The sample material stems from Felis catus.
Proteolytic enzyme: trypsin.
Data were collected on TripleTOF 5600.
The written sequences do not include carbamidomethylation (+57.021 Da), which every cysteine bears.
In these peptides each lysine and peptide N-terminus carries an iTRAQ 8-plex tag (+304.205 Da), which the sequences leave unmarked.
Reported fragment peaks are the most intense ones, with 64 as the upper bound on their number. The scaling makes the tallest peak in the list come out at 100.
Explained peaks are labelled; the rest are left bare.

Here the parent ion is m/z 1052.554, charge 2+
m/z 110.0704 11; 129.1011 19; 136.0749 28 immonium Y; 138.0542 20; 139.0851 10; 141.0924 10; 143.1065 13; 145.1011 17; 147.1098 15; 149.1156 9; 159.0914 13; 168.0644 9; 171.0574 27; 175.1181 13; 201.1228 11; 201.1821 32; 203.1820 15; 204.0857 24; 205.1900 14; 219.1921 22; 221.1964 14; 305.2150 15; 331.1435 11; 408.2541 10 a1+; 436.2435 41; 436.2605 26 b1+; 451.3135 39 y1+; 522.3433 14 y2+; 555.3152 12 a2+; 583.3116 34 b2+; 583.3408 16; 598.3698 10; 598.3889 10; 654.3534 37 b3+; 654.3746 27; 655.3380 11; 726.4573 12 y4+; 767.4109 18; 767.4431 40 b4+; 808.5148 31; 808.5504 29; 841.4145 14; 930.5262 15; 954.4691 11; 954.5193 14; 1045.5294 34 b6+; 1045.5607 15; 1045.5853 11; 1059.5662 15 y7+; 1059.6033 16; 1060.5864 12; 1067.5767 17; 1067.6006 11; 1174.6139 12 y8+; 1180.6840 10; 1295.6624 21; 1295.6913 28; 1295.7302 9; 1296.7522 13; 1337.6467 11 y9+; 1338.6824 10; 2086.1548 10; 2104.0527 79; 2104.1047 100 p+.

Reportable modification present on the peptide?
None.

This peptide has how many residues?
13 residues in total.

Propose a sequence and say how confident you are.
MFAIYDGFEGFAK
Estimated probability: 0.99

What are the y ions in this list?
y1, y2, y4, y7, y8 and y9.

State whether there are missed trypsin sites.
Missed cleavages: none.

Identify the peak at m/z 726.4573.
The ion y4+ accounts for m/z 726.4573: the last 4 residues (GFAK), charge 1+.